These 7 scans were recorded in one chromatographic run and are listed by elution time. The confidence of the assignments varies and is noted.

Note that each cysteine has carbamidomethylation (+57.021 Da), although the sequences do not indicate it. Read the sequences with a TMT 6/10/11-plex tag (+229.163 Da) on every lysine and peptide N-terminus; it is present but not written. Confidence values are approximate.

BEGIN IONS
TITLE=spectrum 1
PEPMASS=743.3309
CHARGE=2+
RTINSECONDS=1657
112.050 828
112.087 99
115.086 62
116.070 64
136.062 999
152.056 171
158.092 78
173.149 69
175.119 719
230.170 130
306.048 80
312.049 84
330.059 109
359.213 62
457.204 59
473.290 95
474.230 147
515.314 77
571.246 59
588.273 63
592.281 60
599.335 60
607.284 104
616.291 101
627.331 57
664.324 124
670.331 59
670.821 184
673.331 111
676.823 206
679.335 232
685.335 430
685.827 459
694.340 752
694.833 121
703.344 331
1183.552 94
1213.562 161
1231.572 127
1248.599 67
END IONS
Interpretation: ERESS[Phospho]NPSDR (leaning, 65%); alternatively ERES[Phospho]SNPSDR (doubtful, 35%)
Taxon: Homo sapiens
Observed mass: 1484.647 Da
Interpreted peaks, taking the likeliest candidate: 694.34 -> prec-H3PO4++, 175.12 -> y1+, 1213.56 -> b9-H3PO4+, 474.23 -> y4+, 230.17 -> tag ion, 607.28 -> b9-H3PO4++, 112.09 -> R-NH3 immonium, 158.09 -> y1-NH3+, 515.31 -> b2+, 588.27 -> y5+, 359.21 -> b1+, 457.20 -> y4-NH3+, 571.25 -> y5-NH3+, 627.33 -> b3-NH3+

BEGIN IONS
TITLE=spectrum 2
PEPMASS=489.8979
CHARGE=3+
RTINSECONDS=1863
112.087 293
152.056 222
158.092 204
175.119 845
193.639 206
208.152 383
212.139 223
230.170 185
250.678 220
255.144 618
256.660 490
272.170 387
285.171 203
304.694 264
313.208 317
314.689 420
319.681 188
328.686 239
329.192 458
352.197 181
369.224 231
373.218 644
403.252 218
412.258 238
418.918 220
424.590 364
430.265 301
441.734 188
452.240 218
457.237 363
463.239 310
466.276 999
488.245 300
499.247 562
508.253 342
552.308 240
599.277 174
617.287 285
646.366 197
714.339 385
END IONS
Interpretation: RGS[Phospho]GSPEDTPR (fairly confident, 90%); alternatively RGSGS[Phospho]PEDTPR (doubtful, 5%)
Bonds covered: 7 of 10
Taxon: Homo sapiens
Observed mass: 1466.672 Da
Interpreted peaks, taking the likeliest candidate: 175.12 -> y1+, 373.22 -> y3+, 255.14 -> y2-NH3+, 499.25 -> b8-H3PO4++, 256.66 -> b3-H3PO4++, 272.17 -> y2+, 714.34 -> y6+, 457.24 -> prec-H3PO4+++, 488.25 -> y4+, 112.09 -> R-NH3 immonium, 617.29 -> y5+, 328.69 -> b5-H3PO4++, 193.64 -> b1++, 158.09 -> y1-NH3+, 285.17 -> b4-H3PO4++, 441.73 -> b7-H3PO4++, 230.17 -> tag ion, 599.28 -> y5-H2O+

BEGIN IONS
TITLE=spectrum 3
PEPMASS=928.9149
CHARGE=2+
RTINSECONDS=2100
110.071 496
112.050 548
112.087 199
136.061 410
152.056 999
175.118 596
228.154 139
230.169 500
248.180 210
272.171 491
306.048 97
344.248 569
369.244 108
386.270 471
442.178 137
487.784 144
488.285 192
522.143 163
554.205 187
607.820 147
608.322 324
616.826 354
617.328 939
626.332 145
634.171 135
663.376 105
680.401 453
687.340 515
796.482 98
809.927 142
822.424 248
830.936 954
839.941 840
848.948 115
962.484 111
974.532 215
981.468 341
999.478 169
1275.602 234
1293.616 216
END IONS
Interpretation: RPQS[Phospho]PGAS[Phospho]PSQAER (fairly confident, 90%)
Bonds covered: 3 of 13
Taxon: Homo sapiens
Observed mass: 1855.815 Da
Interpreted peaks: 175.12 -> y1+, 687.34 -> y6+, 230.17 -> tag ion, 386.27 -> b1+, 680.40 -> b4-H3PO4+, 981.47 -> y10-H3PO4+, 112.09 -> R-NH3 immonium

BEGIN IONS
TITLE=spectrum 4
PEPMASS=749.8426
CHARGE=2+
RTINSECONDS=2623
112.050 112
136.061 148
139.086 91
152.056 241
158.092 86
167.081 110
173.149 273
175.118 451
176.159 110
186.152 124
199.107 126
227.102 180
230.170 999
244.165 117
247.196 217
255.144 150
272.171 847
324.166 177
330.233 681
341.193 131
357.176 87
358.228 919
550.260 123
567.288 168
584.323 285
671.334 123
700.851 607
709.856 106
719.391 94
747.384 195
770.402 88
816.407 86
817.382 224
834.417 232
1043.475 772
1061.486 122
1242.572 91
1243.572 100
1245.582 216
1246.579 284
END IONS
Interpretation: QPEYSPES[Phospho]PR (confident, 99%)
Bonds covered: 6 of 9
Taxon: Homo sapiens
Observed mass: 1497.671 Da
Interpreted peaks: 230.17 -> tag ion, 358.23 -> b1+, 272.17 -> y2+, 330.23 -> a1+, 700.85 -> prec-H3PO4++, 175.12 -> y1+, 584.32 -> b3+, 834.42 -> b5+, 747.38 -> b4+, 227.10 -> internal PE, 255.14 -> y2-NH3+, 341.19 -> y3-H3PO4+, 199.11 -> internal PE-CO, 719.39 -> a4+, 158.09 -> y1-NH3+, 816.41 -> b5-H2O+

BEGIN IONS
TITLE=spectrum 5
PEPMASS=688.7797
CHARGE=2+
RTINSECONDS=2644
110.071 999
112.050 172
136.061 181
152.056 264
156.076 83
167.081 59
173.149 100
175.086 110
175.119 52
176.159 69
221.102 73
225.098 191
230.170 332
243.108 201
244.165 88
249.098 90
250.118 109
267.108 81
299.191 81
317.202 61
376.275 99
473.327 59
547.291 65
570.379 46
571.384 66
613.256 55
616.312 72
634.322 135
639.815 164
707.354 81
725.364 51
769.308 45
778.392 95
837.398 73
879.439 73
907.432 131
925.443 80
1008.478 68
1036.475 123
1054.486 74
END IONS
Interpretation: SFS[Phospho]SSAEEHS (doubtful, 35%); alternatively SFSSS[Phospho]AEEHS (doubtful, 25%); alternatively SFSS[Phospho]SAEEHS (doubtful, 20%); alternatively S[Phospho]FSSSAEEHS (doubtful, 15%)
Taxon: Homo sapiens
Observed mass: 1375.545 Da
Interpreted peaks, taking the likeliest candidate: 110.07 -> H immonium, 230.17 -> tag ion, 243.11 -> y2+, 225.10 -> y2-H2O+, 907.43 -> b7-H3PO4+, 1036.48 -> b8-H3PO4+, 778.39 -> b6-H3PO4+, 707.35 -> b5-H3PO4+, 317.20 -> b1+, 613.26 -> b3-H2O+

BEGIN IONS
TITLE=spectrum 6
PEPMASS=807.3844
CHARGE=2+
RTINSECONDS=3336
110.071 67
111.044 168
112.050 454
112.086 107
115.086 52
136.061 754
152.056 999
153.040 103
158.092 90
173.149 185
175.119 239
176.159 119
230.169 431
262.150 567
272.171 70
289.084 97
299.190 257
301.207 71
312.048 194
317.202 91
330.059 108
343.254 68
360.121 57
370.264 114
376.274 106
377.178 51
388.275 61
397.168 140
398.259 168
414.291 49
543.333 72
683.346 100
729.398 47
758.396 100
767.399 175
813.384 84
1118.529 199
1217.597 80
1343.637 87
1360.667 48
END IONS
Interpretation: S[Phospho]VPSETVVEDSR (fairly confident, 90%)
Bonds covered: 5 of 11
Taxon: Homo sapiens
Observed mass: 1612.754 Da
Interpreted peaks: 262.15 -> y2+, 230.17 -> tag ion, 175.12 -> y1+, 1118.53 -> y10+, 398.26 -> b2-H3PO4+, 397.17 -> b1+, 112.09 -> R-NH3 immonium, 758.40 -> prec-H3PO4++, 158.09 -> y1-NH3+, 1217.60 -> y11+, 377.18 -> y3+

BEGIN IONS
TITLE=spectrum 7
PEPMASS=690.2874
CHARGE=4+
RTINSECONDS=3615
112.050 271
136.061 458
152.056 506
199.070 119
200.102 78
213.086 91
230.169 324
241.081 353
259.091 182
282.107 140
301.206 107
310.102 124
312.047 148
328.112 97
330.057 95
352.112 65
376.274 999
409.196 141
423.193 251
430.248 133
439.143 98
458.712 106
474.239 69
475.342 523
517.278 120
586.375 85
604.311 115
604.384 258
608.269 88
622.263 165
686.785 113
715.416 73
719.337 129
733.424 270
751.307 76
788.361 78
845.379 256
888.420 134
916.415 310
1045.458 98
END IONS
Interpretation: AESSDS[Phospho]GAES[Phospho]EEEEAQEEVK (confident, 99%)
Bonds covered: 9 of 19
Taxon: Homo sapiens
Observed mass: 2757.120 Da
Interpreted peaks: 376.27 -> y1+, 475.34 -> y2+, 241.08 -> internal EE-H2O, 230.17 -> tag ion, 916.42 -> b8-H3PO4+, 733.42 -> y4+, 604.38 -> y3+, 845.38 -> b7-H3PO4+, 259.09 -> internal EE, 430.25 -> b2+, 719.34 -> b5+, 517.28 -> b3+, 604.31 -> b4+, 301.21 -> b1+, 1045.46 -> b9-H3PO4+, 586.38 -> y3-H2O+, 200.10 -> internal AQ, 788.36 -> b6-H3PO4+, 715.42 -> y4-H2O+

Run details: The sample derives from Homo sapiens. Proteins were digested with trypsin. Spectra from Q Exactive.